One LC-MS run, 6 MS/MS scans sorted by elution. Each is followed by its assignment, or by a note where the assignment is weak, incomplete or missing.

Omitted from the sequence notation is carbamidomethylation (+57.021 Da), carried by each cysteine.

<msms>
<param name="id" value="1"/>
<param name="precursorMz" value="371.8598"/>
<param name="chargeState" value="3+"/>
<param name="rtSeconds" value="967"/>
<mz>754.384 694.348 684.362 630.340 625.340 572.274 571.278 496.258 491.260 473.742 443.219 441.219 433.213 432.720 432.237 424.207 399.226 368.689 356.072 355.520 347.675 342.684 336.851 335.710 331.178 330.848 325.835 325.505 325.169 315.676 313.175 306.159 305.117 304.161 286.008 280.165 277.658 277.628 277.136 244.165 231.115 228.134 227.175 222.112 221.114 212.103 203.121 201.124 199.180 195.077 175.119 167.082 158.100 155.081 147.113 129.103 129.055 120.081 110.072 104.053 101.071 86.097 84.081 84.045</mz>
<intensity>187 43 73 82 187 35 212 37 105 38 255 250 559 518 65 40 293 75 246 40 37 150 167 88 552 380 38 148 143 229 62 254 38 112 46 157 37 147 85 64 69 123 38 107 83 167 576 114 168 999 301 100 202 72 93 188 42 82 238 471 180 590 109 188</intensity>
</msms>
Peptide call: MVQEALHER picked at isotope +1
Chance of being right: 90%
Precursor neutral mass: 1112.558 Da (M+1 peak)
Order not fixed by the main ion series: none
Identified fragments:
m/z 84.045: imm(E-H2O)
m/z 86.097: imm(L/I)
m/z 101.071: imm(Q)
m/z 104.053: imm(M)
m/z 110.072: imm(H)
m/z 175.119: y1
m/z 203.121: a2
m/z 221.114: y3^2+
m/z 228.134: internal VQ
m/z 231.115: b2
m/z 277.658: y4^2+
m/z 304.161: y2
m/z 313.175: y5^2+
m/z 331.178: a3
m/z 368.689: y6-H2O^2+
m/z 432.720: y7-H2O^2+
m/z 433.213: y7-NH3^2+
m/z 441.219: y3
m/z 491.260: y8^2+
m/z 625.340: y5
m/z 754.384: y6

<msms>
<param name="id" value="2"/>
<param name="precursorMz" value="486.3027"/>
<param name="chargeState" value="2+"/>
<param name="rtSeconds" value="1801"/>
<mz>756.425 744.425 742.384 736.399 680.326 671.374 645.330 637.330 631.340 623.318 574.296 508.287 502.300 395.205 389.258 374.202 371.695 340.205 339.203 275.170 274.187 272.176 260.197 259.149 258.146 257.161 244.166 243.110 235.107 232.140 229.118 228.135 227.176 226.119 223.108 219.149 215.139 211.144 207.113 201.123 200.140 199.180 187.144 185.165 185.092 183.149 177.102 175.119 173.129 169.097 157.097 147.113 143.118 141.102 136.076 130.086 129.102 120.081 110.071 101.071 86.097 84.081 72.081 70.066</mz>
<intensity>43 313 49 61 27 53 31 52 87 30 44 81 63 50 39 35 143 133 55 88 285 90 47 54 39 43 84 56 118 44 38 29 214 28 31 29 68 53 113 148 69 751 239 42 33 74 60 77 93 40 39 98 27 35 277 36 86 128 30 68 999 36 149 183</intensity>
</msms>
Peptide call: LILENQIK picked at isotope +1
Chance of being right: 98%
Precursor neutral mass: 970.591 Da (M+1 peak)
Order not fixed by the main ion series: N5-Q6
Identified fragments:
m/z 84.081: imm(K-NH3)
m/z 86.097: imm(L/I)
m/z 101.071: imm(Q)
m/z 129.102: y1-H2O
m/z 130.086: y1-NH3
m/z 147.113: y1
m/z 199.180: a2
m/z 227.176: b2
m/z 260.197: y2
m/z 502.300: y4
m/z 631.340: y5
m/z 744.425: y6

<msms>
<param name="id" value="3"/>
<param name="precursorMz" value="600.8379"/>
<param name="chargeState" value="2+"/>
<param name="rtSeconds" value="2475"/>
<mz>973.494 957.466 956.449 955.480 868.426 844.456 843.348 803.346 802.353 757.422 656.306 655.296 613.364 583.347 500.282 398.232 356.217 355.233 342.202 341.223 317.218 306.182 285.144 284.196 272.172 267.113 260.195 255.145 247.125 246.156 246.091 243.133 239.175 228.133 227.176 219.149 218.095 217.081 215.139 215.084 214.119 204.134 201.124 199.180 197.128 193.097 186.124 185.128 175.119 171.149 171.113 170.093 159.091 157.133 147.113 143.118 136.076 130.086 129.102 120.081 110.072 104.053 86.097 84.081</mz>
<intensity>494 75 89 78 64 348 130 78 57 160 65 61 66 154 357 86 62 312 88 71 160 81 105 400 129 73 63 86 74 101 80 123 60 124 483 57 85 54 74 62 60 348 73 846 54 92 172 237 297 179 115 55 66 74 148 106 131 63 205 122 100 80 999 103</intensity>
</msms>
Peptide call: LLESGSLPLDR picked at isotope +1
Chance of being right: 99%
Precursor neutral mass: 1199.661 Da (M+1 peak)
Order not fixed by the main ion series: G5-S6, P8-D10
Identified fragments:
m/z 86.097: imm(L/I)
m/z 175.119: y1
m/z 199.180: a2
m/z 201.124: internal SL
m/z 215.139: internal LE-CO
m/z 217.081: internal ES
m/z 227.176: b2
m/z 243.133: internal LE
m/z 356.217: b3
m/z 500.282: y4
m/z 613.364: y5
m/z 757.422: y7
m/z 844.456: y8
m/z 955.480: y9-H2O
m/z 973.494: y9

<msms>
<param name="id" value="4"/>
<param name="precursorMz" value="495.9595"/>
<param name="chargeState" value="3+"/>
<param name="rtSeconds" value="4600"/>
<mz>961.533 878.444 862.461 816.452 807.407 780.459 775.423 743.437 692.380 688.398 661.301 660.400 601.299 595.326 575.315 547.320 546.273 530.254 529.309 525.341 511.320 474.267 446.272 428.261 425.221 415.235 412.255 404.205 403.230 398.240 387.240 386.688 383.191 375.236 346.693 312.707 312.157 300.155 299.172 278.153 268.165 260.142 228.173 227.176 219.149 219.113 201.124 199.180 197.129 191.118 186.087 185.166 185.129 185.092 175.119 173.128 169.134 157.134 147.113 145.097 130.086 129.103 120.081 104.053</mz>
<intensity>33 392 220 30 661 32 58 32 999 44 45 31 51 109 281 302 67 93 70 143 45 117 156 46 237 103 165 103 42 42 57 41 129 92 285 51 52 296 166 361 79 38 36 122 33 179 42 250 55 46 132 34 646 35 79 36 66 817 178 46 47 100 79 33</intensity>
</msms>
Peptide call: LIGQIVSSIT[Formyl]ASLR
Chance of being right: 35%
Close rivals: LIGQIVSS[Formyl]ITASLR, 35%; LIGQIVSSITAS[Formyl]LR, 10%
Too few site-determining ions to place the modification firmly.
Precursor neutral mass: 1484.857 Da
Identified fragments, assuming the first:
m/z 175.119: y1
m/z 199.180: a2
m/z 227.176: b2
m/z 375.236: y3
m/z 412.255: b4
m/z 428.261: y4-H2O
m/z 446.272: y4
m/z 525.341: b5
m/z 575.315: y5
m/z 688.398: y6
m/z 743.437: parent^2+
m/z 775.423: y7
m/z 780.459: b8-H2O
m/z 862.461: y8
m/z 961.533: y9

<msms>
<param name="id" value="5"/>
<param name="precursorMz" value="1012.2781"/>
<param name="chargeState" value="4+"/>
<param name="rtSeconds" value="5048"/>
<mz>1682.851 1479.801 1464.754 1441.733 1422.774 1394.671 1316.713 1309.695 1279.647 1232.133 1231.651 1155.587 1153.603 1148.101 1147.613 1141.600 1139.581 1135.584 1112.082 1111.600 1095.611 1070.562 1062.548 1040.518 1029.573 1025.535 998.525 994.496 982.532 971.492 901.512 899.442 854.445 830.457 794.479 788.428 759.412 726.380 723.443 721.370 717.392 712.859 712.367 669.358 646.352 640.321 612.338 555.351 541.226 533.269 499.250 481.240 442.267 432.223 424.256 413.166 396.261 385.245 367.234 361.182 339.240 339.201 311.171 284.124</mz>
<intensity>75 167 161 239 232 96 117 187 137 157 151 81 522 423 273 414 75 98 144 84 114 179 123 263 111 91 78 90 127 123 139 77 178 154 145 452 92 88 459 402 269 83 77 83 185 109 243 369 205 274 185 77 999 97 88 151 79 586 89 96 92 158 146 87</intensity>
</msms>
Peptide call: ILKPCEIQIQLQQILDDESEPLPGEEQLAALTAGER picked at isotope +1
Chance of being right: 85%
Precursor neutral mass: 4045.083 Da (M+1 peak)
Order not fixed by the main ion series: I1-Q8, I9-L22, P23-E26, G34-R36
Identified fragments:
m/z 284.124: internal PGE
m/z 339.240: internal LKP
m/z 361.182: y3
m/z 413.166: internal PGEE
m/z 432.223: y4
m/z 533.269: y5
m/z 541.226: internal PGEEQ
m/z 646.352: y6
m/z 712.367: y14-H2O^2+
m/z 712.859: y14-NH3^2+
m/z 717.392: y7
m/z 721.370: y14^2+
m/z 788.428: y8
m/z 901.512: y9
m/z 982.532: b8
m/z 1029.573: y10
m/z 1441.733: y14

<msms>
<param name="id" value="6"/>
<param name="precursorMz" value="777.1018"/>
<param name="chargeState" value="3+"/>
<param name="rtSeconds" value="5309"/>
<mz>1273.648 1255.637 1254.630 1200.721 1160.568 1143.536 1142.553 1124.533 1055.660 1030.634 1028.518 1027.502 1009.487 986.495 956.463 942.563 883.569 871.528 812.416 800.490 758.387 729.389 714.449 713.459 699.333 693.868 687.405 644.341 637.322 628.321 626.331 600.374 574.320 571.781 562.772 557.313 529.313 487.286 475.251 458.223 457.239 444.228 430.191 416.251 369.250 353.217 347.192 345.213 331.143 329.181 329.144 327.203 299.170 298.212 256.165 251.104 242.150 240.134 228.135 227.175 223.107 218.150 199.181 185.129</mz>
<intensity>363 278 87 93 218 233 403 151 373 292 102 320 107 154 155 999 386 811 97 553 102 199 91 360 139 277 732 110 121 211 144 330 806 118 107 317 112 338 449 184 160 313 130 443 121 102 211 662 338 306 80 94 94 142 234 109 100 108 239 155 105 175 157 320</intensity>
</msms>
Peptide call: IGCLLSGGLDSSLIAALLVQEAK picked at isotope +1
Chance of being right: 99%
Precursor neutral mass: 2328.284 Da (M+1 peak)
Order not fixed by the main ion series: I1-C3, L9-D10, A22-K23
Identified fragments:
m/z 185.129: internal IA
m/z 199.181: internal LL-CO
m/z 218.150: y2
m/z 227.175: internal LL
m/z 228.135: internal VQ
m/z 256.165: internal IAA
m/z 298.212: internal LIA
m/z 329.144: internal QEA
m/z 329.181: y3-H2O
m/z 331.143: b3
m/z 347.192: y3
m/z 369.250: internal LIAA
m/z 444.228: b4
m/z 457.239: y4-H2O
m/z 458.223: y4-NH3
m/z 475.251: y4
m/z 529.313: a5
m/z 557.313: b5
m/z 574.320: y5
m/z 626.331: b6-H2O
m/z 644.341: b6
m/z 687.405: y6
m/z 758.387: b8
m/z 800.490: y7
m/z 871.528: y8
m/z 942.563: y9
m/z 986.495: b10
m/z 1142.553: b12-H2O
m/z 1160.568: b12
m/z 1255.637: b13-H2O
m/z 1273.648: b13

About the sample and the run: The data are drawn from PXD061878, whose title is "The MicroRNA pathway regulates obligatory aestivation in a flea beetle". The sample was taken from Psylliodes chrysocephalus. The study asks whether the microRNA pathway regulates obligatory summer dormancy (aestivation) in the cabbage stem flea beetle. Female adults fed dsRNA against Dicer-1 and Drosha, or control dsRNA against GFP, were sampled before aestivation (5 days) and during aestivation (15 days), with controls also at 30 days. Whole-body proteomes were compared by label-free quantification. Cleaved with trypsin. Spectra from Q Exactive, fragmentation method HCD.